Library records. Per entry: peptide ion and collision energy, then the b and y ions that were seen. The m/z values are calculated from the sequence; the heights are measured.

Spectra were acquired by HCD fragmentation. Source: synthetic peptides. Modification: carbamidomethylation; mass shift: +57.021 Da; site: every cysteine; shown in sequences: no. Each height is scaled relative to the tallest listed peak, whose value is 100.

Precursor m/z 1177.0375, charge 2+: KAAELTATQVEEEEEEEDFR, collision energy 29
175.119 (11) y1
200.139 (4) b2
271.176 (11) b3
322.187 (100) y2
400.219 (21) b4
437.214 (14) y3
513.303 (39) b5
566.257 (14) y4
614.351 (29) b6
685.388 (40) b7
695.299 (15) y5
786.436 (26) b8
824.342 (15) y6
914.494 (22) b9
953.385 (15) y7
1013.563 (26) b10
1077.471 (4) y18++
1082.427 (17) y8
1112.990 (3) y19++
1142.605 (10) b11
1211.470 (16) y9
1271.648 (4) b12
1340.512 (30) y10
1400.690 (4) b13
1439.581 (17) y11
1567.639 (2) y12
1668.687 (4) y13

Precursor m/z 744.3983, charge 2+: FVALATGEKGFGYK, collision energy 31
147.113 (35) y1
247.144 (83) b2
310.176 (7) y2
318.181 (100) b3
367.198 (10) y3
431.265 (10) b4
493.751 (12) y9++
502.302 (6) b5
529.269 (17) y10++
571.287 (17) y5
585.811 (30) y11++
621.330 (57) y12++
699.382 (17) y6
828.425 (6) y7
885.446 (33) y8
986.494 (65) y9
1057.531 (80) y10
1170.615 (27) y11
1241.652 (37) y12

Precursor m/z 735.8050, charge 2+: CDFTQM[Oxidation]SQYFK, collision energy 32
147.113 (19) y1
276.065 (100) b2
294.181 (31) y2
423.133 (38) b3
457.245 (24) y3
524.181 (6) b4
524.742 (2) y8++
585.303 (7) y4
652.240 (3) b5
672.335 (27) y5
799.275 (1) b6
819.371 (20) y6
886.307 (1) b7
947.429 (14) y7
1048.477 (22) y8
1195.545 (10) y9
1310.572 (3) y10

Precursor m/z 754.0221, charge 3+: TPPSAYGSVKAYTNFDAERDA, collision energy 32
181.095 (3) y3++
199.108 (38) b2
296.160 (5) b3
361.183 (8) y3
383.193 (2) b4
454.230 (3) b5
490.226 (6) y4
519.728 (1) y9++
530.277 (1) b11++
561.263 (29) y5
617.293 (2) b6
676.290 (19) y6
700.826 (8) y12++
750.360 (3) y13++
822.387 (10) y15++
823.358 (17) y7
860.415 (3) b9
903.918 (16) y16++
937.401 (18) y8
939.437 (10) y17++
982.953 (20) y18++
1031.479 (100) y19++
1038.449 (26) y9
1080.006 (2) y20++
1201.512 (27) y10
1272.549 (27) y11
1400.644 (14) y12
1499.713 (2) y13
1586.745 (2) y14
1643.766 (4) y15

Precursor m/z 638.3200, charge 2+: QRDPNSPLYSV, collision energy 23
118.086 (3) y1
205.118 (57) y2
285.167 (7) b2
349.664 (2) b6++
368.182 (31) y3
398.191 (12) b7++
400.194 (6) b3
454.733 (35) b8++
536.265 (82) b9++
578.318 (33) y5
579.781 (60) b10++
611.290 (12) b5
665.350 (6) y6
698.322 (43) b6
876.446 (3) y8
908.458 (100) b8
991.473 (6) y9
1071.522 (60) b9
1158.554 (3) b10

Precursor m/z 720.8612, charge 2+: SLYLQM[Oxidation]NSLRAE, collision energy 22
148.060 (2) y1
201.123 (18) b2
219.098 (11) y2
364.187 (54) b3
375.199 (33) y3
477.271 (20) b4
482.729 (10) y8++
488.283 (10) y4
539.271 (24) y9++
575.315 (12) y5
605.329 (8) b5
611.816 (62) b10++
620.803 (100) y10++
647.335 (35) b11++
677.345 (2) y11++
689.358 (23) y6
752.365 (7) b6
836.393 (27) y7
866.408 (4) b7
953.440 (3) b8
964.452 (40) y8
1066.524 (5) b9
1077.536 (25) y9
1222.625 (6) b10
1240.599 (13) y10

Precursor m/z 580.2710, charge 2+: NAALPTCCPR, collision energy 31
186.087 (31) b2
257.124 (41) b3
272.172 (2) y2
370.208 (4) b4
395.670 (12) y6++
432.202 (2) y3
452.212 (2) y7++
592.233 (2) y4
693.281 (4) y5
790.333 (100) y6
903.418 (16) y7
974.455 (11) y8

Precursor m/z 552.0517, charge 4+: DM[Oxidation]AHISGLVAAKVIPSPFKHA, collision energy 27
227.114 (25) y2
300.169 (75) y5++
392.211 (50) y7++
421.197 (12) b8++
422.584 (25) y12+++
455.606 (25) y13+++
470.731 (25) b9++
502.277 (12) y4
506.250 (12) b10++
507.282 (25) b15+++
536.292 (75) b16+++
562.335 (12) y10++
597.853 (25) y11++
599.330 (88) y5
633.372 (100) y12++
648.379 (25) y19+++
655.350 (75) b13++
682.906 (38) y13++
686.362 (12) y6
711.892 (88) b14++
728.303 (25) b7
783.415 (50) y7
803.935 (25) b16++
841.387 (75) b8
940.456 (12) b9

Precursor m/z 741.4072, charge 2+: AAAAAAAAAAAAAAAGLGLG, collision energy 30
189.123 (16) y2
214.119 (31) b3
246.145 (10) y3
285.156 (39) b4
356.193 (59) b5
416.250 (9) y5
427.230 (93) b6
498.267 (100) b7
569.304 (69) b8
640.341 (61) b9
711.378 (46) b10
782.416 (35) b11
853.453 (35) b12
924.490 (29) b13
1123.585 (20) b16